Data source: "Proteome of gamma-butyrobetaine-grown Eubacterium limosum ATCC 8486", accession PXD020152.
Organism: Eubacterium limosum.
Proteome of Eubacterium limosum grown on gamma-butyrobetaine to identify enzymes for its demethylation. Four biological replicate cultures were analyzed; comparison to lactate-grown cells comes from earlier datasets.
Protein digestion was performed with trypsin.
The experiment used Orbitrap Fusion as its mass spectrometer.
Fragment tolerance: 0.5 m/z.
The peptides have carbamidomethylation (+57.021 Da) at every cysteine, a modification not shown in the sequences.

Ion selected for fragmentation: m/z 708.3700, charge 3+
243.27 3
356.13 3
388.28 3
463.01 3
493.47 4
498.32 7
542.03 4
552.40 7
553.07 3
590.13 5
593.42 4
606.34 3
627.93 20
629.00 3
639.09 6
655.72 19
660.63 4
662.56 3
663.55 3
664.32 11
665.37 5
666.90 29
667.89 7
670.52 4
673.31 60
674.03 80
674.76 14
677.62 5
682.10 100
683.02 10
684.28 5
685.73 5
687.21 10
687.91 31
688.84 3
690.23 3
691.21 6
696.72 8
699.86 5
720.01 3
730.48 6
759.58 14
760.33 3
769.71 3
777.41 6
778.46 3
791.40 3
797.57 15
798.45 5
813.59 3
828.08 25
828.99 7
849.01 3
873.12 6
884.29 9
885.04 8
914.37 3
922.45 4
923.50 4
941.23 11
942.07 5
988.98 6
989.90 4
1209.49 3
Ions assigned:
mz,ion
664.32,y6
777.41,y7 +L
914.37,y8 +H
828.08,y15²⁺
884.29,y16²⁺ +I
941.23,y17²⁺ +I
627.93,y17³⁺
243.27,b2 +LE
356.13,b3 +I
606.34,b5 +IH
1209.49,b11
674.03,b12²⁺ +H
730.48,b13²⁺ +L
988.98,b18²⁺
665.37,y6 iso1
778.46,y7 iso1
Peptide candidates:
1. LEIIHFNAAEAHLGPYAEK - near certain, 99%
PTMs: none | Precursor mass error: +1.6 ppm | Bond coverage: 8 of 18 | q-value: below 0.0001 | Residues the ladder does not order: L1-E2, F6-A11, G14-E18